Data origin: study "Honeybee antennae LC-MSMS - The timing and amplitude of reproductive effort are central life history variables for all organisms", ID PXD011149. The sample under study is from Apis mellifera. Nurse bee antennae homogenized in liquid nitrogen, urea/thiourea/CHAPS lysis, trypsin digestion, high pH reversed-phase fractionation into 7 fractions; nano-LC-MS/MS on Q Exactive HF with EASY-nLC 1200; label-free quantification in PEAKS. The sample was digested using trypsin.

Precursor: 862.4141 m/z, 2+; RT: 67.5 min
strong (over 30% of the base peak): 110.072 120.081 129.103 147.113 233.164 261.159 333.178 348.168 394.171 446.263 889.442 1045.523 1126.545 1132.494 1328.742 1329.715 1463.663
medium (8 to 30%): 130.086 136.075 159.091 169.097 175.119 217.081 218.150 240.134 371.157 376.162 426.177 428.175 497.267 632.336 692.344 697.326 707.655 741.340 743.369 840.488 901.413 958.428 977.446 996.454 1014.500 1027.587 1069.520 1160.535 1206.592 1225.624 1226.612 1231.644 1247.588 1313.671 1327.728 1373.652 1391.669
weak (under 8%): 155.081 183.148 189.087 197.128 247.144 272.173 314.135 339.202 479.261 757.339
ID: LFSESDGVEQWIGEK
Confidence in the match: 0.99
Also possible: nothing close
Precursor mass error: +2.1 ppm
Matched intensity: 46%
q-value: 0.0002
Precursor neutral mass: 1722.814 Da
Ion assignments: 147.113 (y(1)) | 333.178 (y(3)) | 446.263 (y(4)) | 632.336 (y(5)) | 889.442 (y(7)) | 1045.523 (y(9)) | 1160.535 (y(10)) | 1247.588 (y(11)) | 1463.663 (y(13)) | 261.159 (b(2)) | 1391.669 (b(12)) | 129.103 (y(1)-18) | 130.086 (y(1)-17) | 743.369 (y(6)-17) | 1373.652 (b(12)-18) | 233.164 (a(2)) | 189.087 (SE-28 internal) | 217.081 (SE internal) | 120.081 (F immonium) | 159.091 (W immonium)